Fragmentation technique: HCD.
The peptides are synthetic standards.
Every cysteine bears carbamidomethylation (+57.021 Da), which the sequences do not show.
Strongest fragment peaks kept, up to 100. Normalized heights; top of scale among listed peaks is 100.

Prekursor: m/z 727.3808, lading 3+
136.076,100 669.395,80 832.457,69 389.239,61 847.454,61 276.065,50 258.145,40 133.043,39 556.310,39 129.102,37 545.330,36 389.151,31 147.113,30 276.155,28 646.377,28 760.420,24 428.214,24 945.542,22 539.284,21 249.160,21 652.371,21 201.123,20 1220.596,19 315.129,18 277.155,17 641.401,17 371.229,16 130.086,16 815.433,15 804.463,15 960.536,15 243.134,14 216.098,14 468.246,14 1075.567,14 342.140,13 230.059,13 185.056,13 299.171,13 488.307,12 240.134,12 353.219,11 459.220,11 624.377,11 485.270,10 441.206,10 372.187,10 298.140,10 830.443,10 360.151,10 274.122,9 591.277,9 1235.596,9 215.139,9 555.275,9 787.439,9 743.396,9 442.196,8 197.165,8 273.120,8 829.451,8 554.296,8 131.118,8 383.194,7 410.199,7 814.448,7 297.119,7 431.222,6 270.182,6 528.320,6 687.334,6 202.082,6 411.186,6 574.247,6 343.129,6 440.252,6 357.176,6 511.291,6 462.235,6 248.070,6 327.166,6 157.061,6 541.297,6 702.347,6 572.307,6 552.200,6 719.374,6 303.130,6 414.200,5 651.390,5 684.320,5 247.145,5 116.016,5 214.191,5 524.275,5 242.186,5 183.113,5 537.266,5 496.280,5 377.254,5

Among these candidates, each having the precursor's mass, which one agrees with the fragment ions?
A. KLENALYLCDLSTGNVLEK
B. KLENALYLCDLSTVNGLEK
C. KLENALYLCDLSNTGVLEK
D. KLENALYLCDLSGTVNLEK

Which one? C, KLENALYLCDLSNTGVLEK. The b and y ions that match come to 17 for A, 16 for B, 19 for C and 16 for D.

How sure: very high
Ion assignments:
imm. Y	136.076
b6+	669.395
b7+	832.457
y3+	389.239
y8+	847.454
internal CD	276.065
y2-H2O+	258.145
imm. C(cam)	133.043
b5+	556.310
y1-H2O+	129.102
y5+	545.330
internal LCD	389.151
y1+	147.113
y2+	276.155
y6+	646.377
y7+	760.420
internal LENA	428.214
b8+	945.542
b5-NH3+	539.284
internal LY-CO	249.160
b6-NH3+	652.371
internal LS	201.123
b10+	1220.596
internal ENA	315.129
internal LY	277.155
a6+	641.401
b3+	371.229
y1-NH3+	130.086
b7-NH3+	815.433
a7+	804.463
y9+	960.536
internal LE	243.134
internal NT	216.098
b4-NH3+	468.246
y10+	1075.567
internal NAL	299.171
y4+	488.307
b3-H2O+	353.219
b4+	485.270
internal NTGV	372.187
internal SNTG	360.151
internal LC	274.122
y11+	1235.596
internal LE-CO	215.139
y7-NH3+	743.396
internal NTG	273.120
y8-H2O+	829.451
b7-H2O+	814.448
internal ENA-H2O	297.119
internal GVL	270.182
internal SN	202.082
internal LEN	357.176
internal NALY	462.235
internal CD-CO	248.070
b12-NH3++	702.347
internal SNT	303.130
a2+	214.191
b2+	242.186
internal LS-H2O	183.113